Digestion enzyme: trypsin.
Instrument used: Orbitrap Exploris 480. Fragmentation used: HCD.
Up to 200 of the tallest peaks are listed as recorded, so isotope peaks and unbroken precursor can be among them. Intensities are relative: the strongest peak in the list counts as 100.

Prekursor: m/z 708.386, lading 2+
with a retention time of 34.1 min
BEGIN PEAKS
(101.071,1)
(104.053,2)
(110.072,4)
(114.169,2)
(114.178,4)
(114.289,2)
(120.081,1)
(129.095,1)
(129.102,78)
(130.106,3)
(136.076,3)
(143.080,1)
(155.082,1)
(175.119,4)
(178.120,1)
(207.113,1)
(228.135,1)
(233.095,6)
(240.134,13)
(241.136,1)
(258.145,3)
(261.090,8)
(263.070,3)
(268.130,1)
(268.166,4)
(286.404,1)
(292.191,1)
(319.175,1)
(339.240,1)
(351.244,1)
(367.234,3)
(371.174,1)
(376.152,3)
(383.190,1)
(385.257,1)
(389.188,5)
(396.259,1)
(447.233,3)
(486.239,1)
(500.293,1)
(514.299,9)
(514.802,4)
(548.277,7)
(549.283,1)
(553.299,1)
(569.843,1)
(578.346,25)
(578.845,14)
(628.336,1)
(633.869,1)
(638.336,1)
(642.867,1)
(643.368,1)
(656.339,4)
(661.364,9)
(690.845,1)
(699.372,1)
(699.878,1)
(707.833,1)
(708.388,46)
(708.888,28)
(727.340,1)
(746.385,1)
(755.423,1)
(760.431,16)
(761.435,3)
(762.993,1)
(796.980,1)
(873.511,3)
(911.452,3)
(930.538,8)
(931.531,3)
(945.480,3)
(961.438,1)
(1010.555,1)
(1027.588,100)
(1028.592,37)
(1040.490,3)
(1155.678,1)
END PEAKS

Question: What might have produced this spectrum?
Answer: MEKPGIVITGASGR 99%

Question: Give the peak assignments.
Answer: 104.05 is imm. M; 155.08 is internal PG; 175.12 is y1; 233.10 is a2; 240.13 is internal EK-H2O; 241.14 is internal EK-H2O isotope; 258.15 is internal EK; 261.09 is b2; 268.17 is internal PGI; 319.18 is y3; 367.23 is internal PGIV; 371.17 is b3-H2O; 389.19 is b3; 396.26 is internal KPGI; 447.23 is y5; 486.24 is b4; 514.30 is y11++; 514.80 is y11++ isotope; 548.28 is y6; 549.28 is y6 isotope; 578.35 is y12++; 578.85 is y12++ isotope; 633.87 is y13-H2O++; 638.34 is b6-H2O; 642.87 is y13++; 643.37 is y13++ isotope; 656.34 is b6; 661.36 is y7; 699.37 is precursor-H2O++; 699.88 is precursor-H2O++ isotope; 708.39 is precursor++; 708.89 is precursor++ isotope; 760.43 is y8; 761.44 is y8 isotope; 873.51 is y9; 930.54 is y10; 1010.56 is y11-NH3; 1027.59 is y11; 1028.59 is y11 isotope; 1155.68 is y12

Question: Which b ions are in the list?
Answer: b2, b3, b4 and b6.

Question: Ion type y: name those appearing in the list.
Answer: y1, y3, y5, y6, y7, y8, y9, y10, y11, y12 and y13.

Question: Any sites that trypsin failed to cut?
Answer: No missed sites.

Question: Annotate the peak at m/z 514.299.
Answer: That peak, m/z 514.299, is y11++: the last 11 residues (PGIVITGASGR), charge 2+.